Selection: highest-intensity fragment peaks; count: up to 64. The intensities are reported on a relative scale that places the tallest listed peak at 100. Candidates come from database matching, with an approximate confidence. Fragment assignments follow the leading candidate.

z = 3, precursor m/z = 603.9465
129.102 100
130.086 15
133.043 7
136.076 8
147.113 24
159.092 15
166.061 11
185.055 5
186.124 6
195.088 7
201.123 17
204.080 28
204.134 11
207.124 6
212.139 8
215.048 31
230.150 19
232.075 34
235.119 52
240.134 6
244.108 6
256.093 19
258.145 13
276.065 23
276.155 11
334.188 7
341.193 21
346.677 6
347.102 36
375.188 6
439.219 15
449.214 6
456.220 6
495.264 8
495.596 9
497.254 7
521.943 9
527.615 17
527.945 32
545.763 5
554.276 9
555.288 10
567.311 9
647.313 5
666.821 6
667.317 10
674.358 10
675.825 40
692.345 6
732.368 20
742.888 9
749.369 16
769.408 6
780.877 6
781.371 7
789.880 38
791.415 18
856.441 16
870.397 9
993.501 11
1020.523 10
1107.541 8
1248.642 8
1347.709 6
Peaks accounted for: y1+ +K = 147.11; y2+ +E = 276.16; y3+ +Y = 439.22; y4+ +K = 567.31; y6+ +TT = 769.41; y7+ +S = 856.44; y8+ +H = 993.50; y8++ = 497.25; y9+ +N = 1107.54; y9++ = 554.28; y10++ +W = 647.31; y11++ +G = 675.83; y12++ +I = 732.37; y13++ +D = 789.88; b2+ +AC[Carbamidomethyl] = 232.08; b3+ +D = 347.10; y1-H2O+ = 129.10; y1-NH3+ = 130.09; y2-H2O+ = 258.15; y9-NH3++ = 545.76; y11-H2O++ = 666.82; y11-NH3++ = 667.32; y13-H2O++ = 780.88; y13-NH3++ = 781.37; a2+ = 204.08; internal TK-H2O = 212.14; internal TK = 230.15; internal GW = 244.11; internal C[Carbamidomethyl]D = 276.07; imm. C(cam) = 133.04; imm. Y = 136.08; imm. W = 159.09
Possible peptides:
1) AC[Carbamidomethyl]DIGWNHSTTKYEK - confident
Modified residues: carbamidomethylation on C2
Formula: C78H116N22O26S
Theoretical neutral mass: 1808.8152 Da
Error: +1.4 ppm
Matched intensity: 59%
Bond coverage: 12 of 14
Species: Acetivibrio thermocellus
Neutral mass: 1808.818 Da
Order taken from the database: A1-C2

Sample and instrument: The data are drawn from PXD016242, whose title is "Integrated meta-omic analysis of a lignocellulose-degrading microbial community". Recorded for this sample: organism: SEM1b microbial consortium (Ruminiclostridium thermocellum, Coprothermobacter proteolyticus, Methanothermobacter thermautotrophicus and others); material: cells from culture; medium: spruce cellulose medium; time: 23 h. Proteolysis was carried out with trypsin. Precursors were fragmented using HCD; instrument: Q Exactive.